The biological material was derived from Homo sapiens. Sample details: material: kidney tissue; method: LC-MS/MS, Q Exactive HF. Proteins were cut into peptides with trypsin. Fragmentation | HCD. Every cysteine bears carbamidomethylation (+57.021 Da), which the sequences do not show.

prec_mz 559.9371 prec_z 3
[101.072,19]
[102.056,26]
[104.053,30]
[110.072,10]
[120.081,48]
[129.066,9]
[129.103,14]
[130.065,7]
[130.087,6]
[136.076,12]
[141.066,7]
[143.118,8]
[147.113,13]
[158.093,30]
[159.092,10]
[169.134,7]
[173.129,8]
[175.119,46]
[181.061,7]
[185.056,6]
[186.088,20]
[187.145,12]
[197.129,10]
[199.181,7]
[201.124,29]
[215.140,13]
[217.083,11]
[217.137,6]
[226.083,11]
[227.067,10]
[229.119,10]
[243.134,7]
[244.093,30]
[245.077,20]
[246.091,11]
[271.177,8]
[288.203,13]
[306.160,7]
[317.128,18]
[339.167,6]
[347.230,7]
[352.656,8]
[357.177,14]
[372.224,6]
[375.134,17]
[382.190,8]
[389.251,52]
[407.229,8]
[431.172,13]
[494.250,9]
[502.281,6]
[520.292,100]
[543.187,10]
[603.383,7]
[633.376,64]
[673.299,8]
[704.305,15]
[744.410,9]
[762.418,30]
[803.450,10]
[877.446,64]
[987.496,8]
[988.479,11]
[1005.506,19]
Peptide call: NAMNELQDELMTIR - 99%
Precursor mass error: +2.0 ppm | Bond coverage: 11 of 13 | Observed mass: 1676.789 Da | Order not shown by the fragments: N1-A2, E5-L6
Explained peaks:
[101.072,19] imm(Q)
[102.056,26] imm(E)
[104.053,30] imm(M)
[110.072,10] none
[120.081,48] none
[129.066,9] none
[129.103,14] none
[130.065,7] none
[130.087,6] none
[136.076,12] none
[141.066,7] none
[143.118,8] none
[147.113,13] none
[158.093,30] a2
[159.092,10] none
[169.134,7] none
[173.129,8] none
[175.119,46] y1
[181.061,7] none
[185.056,6] none
[186.088,20] b2
[187.145,12] internal TI-CO
[197.129,10] internal TI-H2O
[199.181,7] none
[201.124,29] none
[215.140,13] internal TI
[217.083,11] internal DE-CO
[217.137,6] none
[226.083,11] internal NE-H2O
[227.067,10] internal DE-H2O
[229.119,10] none
[243.134,7] internal EL
[244.093,30] internal NE
[245.077,20] internal DE
[246.091,11] internal MN
[271.177,8] y2-NH3
[288.203,13] y2
[306.160,7] none
[317.128,18] b3
[339.167,6] internal NEL-H2O
[347.230,7] none
[352.656,8] none
[357.177,14] internal NEL
[372.224,6] y3-NH3
[375.134,17] internal MNE
[382.190,8] none
[389.251,52] y3
[407.229,8] none
[431.172,13] b4
[494.250,9] y8-H2O++
[502.281,6] y4-H2O
[520.292,100] y4
[543.187,10] b5-NH3
[603.383,7] none
[633.376,64] y5
[673.299,8] b6
[704.305,15] none
[744.410,9] y6-H2O
[762.418,30] y6
[803.450,10] none
[877.446,64] y7
[987.496,8] y8-H2O
[988.479,11] y8-NH3
[1005.506,19] y8